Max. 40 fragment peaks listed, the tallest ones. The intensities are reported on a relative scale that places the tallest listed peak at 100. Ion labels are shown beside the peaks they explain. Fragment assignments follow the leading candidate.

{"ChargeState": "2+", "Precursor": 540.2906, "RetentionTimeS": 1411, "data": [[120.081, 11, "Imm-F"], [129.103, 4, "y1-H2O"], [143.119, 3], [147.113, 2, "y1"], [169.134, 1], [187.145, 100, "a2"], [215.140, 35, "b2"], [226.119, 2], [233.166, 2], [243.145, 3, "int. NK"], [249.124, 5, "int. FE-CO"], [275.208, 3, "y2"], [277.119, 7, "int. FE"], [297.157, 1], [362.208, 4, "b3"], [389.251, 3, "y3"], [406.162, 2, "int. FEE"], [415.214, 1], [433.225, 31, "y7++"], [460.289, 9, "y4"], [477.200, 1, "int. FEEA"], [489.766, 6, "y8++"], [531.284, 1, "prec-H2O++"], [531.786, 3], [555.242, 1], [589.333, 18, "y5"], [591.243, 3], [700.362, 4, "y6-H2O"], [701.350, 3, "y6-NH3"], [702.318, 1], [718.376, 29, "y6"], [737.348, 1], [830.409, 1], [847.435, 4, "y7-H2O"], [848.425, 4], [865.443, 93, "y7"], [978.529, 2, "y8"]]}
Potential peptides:
1. TLFEEANKK: 99%
Mods: none; Formula: C48H78N12O16; Calculated monoisotopic mass: 1078.5659 Da; Explained intensity: 94%; Cleavages seen: 8 of 8; From protein: Testis-expressed protein 9 (TEX9, Q8N6V9); Measured neutral mass: 1078.567 Da; Order not shown by the fragments: none

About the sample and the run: The sample derives from Homo sapiens. Digested with trypsin. Note that fragmentation was by HCD.